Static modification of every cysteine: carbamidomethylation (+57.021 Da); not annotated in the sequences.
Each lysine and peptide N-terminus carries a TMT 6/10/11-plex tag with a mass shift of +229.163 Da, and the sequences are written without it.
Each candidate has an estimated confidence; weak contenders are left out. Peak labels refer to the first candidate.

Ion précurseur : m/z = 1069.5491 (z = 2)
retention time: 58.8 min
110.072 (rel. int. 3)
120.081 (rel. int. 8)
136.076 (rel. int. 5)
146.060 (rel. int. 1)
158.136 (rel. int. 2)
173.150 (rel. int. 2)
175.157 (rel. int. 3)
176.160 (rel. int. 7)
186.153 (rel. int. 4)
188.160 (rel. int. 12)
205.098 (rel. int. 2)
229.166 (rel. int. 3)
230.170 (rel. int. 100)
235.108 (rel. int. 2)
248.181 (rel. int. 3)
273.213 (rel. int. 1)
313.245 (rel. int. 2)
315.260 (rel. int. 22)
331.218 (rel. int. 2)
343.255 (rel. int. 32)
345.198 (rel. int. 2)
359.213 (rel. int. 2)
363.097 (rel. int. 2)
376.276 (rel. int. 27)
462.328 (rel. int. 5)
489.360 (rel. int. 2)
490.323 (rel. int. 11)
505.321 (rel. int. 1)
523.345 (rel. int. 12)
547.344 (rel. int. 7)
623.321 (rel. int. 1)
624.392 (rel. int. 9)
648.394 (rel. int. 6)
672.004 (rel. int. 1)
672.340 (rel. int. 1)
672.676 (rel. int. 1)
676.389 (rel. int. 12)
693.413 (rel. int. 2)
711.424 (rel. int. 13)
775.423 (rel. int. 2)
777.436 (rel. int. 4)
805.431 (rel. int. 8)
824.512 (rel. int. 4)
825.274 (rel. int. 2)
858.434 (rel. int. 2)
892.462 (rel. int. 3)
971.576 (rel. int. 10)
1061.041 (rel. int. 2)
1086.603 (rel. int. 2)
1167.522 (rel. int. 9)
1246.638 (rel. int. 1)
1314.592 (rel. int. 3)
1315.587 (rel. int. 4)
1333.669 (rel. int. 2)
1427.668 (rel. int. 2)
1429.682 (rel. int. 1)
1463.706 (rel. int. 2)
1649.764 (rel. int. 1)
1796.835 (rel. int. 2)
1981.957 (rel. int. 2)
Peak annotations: {"120.081": "imm. F", "205.098": "internal FG", "230.170": "cleaved tag", "315.260": "a1", "343.255": "b1", "363.097": "internal SCD", "376.276": "y1", "462.328": "a2", "490.323": "b2", "523.345": "y2", "547.344": "b3", "624.392": "y3", "648.394": "a4", "676.389": "b4", "693.413": "y4-H2O", "711.424": "y4", "777.436": "a5", "805.431": "b5", "824.512": "y5", "892.462": "b6", "971.576": "y6", "1061.041": "prec-NH3²⁺", "1086.603": "y7", "1167.522": "b8", "1246.638": "y8", "1314.592": "b9", "1315.587": "b9 M+1", "1333.669": "y9", "1427.668": "b10"}
Candidate peptides:
* LFGEESCDFLSTFK: high, 99%
Calculated monoisotopic mass: 2137.0807 Da | Explained intensity: 81% | Bonds covered: 13 of 13 | Source protein: Serpin B8 (Serpinb8, O08800)

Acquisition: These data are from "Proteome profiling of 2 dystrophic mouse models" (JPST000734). Origin (species): Mus musculus. Sample details: strain: C57BL/6 background; material: tibialis anterior muscle; health: mixed: healthy and Duchenne muscular dystrophy models; multiplexed genotypes: wild type, mdx, mdx52 (3 mice each); fraction: IEF fraction 25. Digestion: trypsin. Instrument used: Q Exactive. Fragmentation used: HCD.